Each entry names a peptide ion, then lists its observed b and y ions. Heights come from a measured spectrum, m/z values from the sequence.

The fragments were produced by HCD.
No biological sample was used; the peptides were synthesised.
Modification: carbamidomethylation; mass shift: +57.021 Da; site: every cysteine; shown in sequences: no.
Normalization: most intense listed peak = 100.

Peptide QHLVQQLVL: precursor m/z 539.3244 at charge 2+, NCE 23
(132.10, 9)(y1) (231.17, 24)(y2) (303.67, 2)(b5++) (344.25, 2)(y3)
(367.70, 29)(b6++) (379.21, 1)(b3) (424.24, 100)(b7++) (473.78, 34)(b8++)
(478.28, 4)(b4) (606.34, 6)(b5) (734.39, 36)(b6) (847.48, 70)(b7)
(946.55, 10)(b8)

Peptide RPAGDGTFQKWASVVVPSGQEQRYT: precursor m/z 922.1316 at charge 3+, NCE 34
(325.20, 6)(b3) (497.25, 20)(b5) (529.77, 5)(b10++) (533.25, 7)(y9++)
(567.29, 9)(y4) (622.81, 14)(b11++) (655.32, 12)(b7) (658.33, 21)(b12++)
(751.38, 7)(b14++) (800.92, 6)(b15++) (802.38, 15)(b8) (881.41, 4)(y7)
(930.44, 37)(b9) (1058.54, 12)(b10) (1065.50, 100)(y9) (1164.56, 26)(y10)
(1263.63, 36)(y11) (1449.73, 17)(y13) (1520.77, 13)(y14)

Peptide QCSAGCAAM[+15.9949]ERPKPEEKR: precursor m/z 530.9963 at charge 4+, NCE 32
(175.12, 19)(y1) (289.10, 16)(b2) (303.21, 22)(y2) (329.68, 18)(y5++)
(376.13, 3)(b3) (432.26, 7)(y3) (442.25, 5)(y7++) (462.91, 18)(y11+++)
(486.59, 25)(y12+++) (488.54, 3)(b13+++) (520.30, 8)(y8++) (539.93, 26)(y13+++)
(558.94, 100)(y14+++) (561.30, 10)(y4) (582.62, 43)(y15+++) (584.83, 8)(y9++)
(611.63, 45)(y16+++) (658.34, 46)(y10++) (658.35, 46)(y5) (664.97, 6)(y17+++)
(693.86, 56)(y11++) (729.38, 66)(y12++) (809.40, 12)(y13++) (837.91, 49)(y14++)
(873.42, 5)(y15++) (883.50, 5)(y7) (916.94, 5)(y16++)

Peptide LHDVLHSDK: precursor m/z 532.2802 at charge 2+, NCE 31
(147.11, 8)(y1) (251.15, 62)(b2) (262.14, 7)(y2) (349.17, 15)(y3)
(358.20, 1)(b6++) (366.18, 14)(b3) (401.71, 1)(b7++) (459.23, 6)(b8++)
(465.25, 16)(b4) (475.74, 100)(y8++) (486.23, 15)(y4) (578.33, 6)(b5)
(599.31, 10)(y5) (698.38, 14)(y6) (715.39, 3)(b6) (802.42, 2)(b7)
(813.41, 71)(y7) (917.45, 3)(b8) (950.47, 4)(y8)

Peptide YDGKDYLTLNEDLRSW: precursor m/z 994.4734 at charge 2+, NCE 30
(205.10, 3)(y1) (279.10, 26)(b2) (292.13, 5)(y2) (336.12, 9)(b3)
(448.23, 18)(y3) (464.21, 24)(b4) (561.31, 96)(y4) (579.24, 58)(b5)
(676.34, 19)(y5) (714.32, 13)(b12++) (742.30, 31)(b6) (805.38, 18)(y6)
(826.92, 6)(y13++) (848.91, 5)(b14++) (892.43, 3)(b15++) (912.94, 7)(y15++)
(919.43, 54)(y7) (956.44, 10)(b8) (1032.51, 48)(y8) (1069.52, 7)(b9)
(1133.56, 100)(y9) (1183.56, 3)(b10) (1246.64, 50)(y10) (1409.71, 33)(y11)
(1427.63, 5)(b12) (1524.73, 33)(y12) (1709.85, 2)(y14)

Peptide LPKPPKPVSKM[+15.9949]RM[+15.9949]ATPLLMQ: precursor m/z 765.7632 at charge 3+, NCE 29
(147.08, 100)(y1) (211.14, 15)(b2) (278.12, 47)(y2) (339.24, 15)(b3)
(601.34, 5)(y5) (847.98, 17)(b15++) (953.04, 44)(b17++) (979.03, 11)(y17++)
(1009.59, 54)(b18++) (1075.11, 22)(b19++)

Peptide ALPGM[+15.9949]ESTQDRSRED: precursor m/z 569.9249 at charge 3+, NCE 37
(134.04, 4)(y1) (185.13, 21)(b2) (263.09, 2)(y2) (331.66, 16)(y5++)
(389.18, 2)(y6++) (419.19, 2)(y3) (453.21, 5)(y7++) (503.73, 10)(y8++)
(506.22, 6)(y4) (547.25, 43)(y9++) (601.78, 1)(b11++) (611.77, 50)(y10++)
(615.28, 6)(b6) (645.29, 6)(b12++) (662.32, 12)(y5) (685.29, 31)(y11++)
(713.80, 100)(y12++) (762.32, 48)(y13++)

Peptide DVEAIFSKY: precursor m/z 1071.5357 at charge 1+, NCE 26
(215.10, 6)(b2) (310.18, 11)(y2) (344.15, 16)(b3) (397.21, 17)(y3)
(415.18, 100)(b4) (528.27, 71)(b5) (544.28, 55)(y4) (657.36, 15)(y5)
(675.33, 31)(b6) (728.40, 13)(y6) (762.37, 22)(b7) (857.44, 6)(y7)
(890.46, 7)(b8) (956.51, 5)(y8)

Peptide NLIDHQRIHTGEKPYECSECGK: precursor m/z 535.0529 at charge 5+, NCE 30
(147.11, 36)(y1) (204.13, 35)(y2) (228.13, 47)(b2) (247.11, 26)(y4++)
(290.62, 7)(y5++) (341.22, 8)(b3) (364.16, 85)(y3) (370.64, 24)(y6++)
(493.21, 47)(y4) (547.29, 11)(b14+++) (564.31, 13)(b9++) (565.22, 35)(y9++)
(580.24, 100)(y5) (629.27, 10)(y10++) (693.65, 46)(y17+++) (722.30, 34)(y12++)
(739.34, 45)(y18+++) (740.27, 65)(y6) (772.82, 34)(y13++) (777.68, 49)(y19+++)
(869.31, 34)(y7) (1032.38, 10)(y8) (1129.43, 30)(y9)

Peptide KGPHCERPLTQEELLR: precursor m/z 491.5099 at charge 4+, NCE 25
(144.61, 1)(y2++) (175.12, 27)(y1) (186.12, 1)(b2) (201.15, 5)(y3++)
(210.62, 12)(b4++) (265.67, 3)(y4++) (288.20, 48)(y2) (290.64, 3)(b5++)
(330.19, 4)(y5++) (355.16, 2)(b6++) (359.19, 4)(b9+++) (392.87, 21)(b10+++)
(394.22, 7)(y6++) (401.29, 97)(y3) (433.21, 2)(b7++) (435.56, 28)(b11+++)
(444.74, 1)(y7++) (478.57, 35)(b12+++) (515.27, 6)(y12+++) (521.58, 10)(b13+++)
(530.33, 100)(y4) (538.28, 19)(b9++) (559.28, 3)(b14+++) (560.95, 5)(y13+++)
(588.80, 68)(b10++) (593.31, 3)(y14+++) (612.31, 26)(y15+++) (627.86, 3)(y10++)
(652.83, 84)(b11++) (659.37, 85)(y5) (692.38, 5)(y11++) (717.35, 55)(b12++)
(772.40, 17)(y12++) (781.87, 23)(b13++) (787.43, 8)(y6) (838.41, 3)(b14++)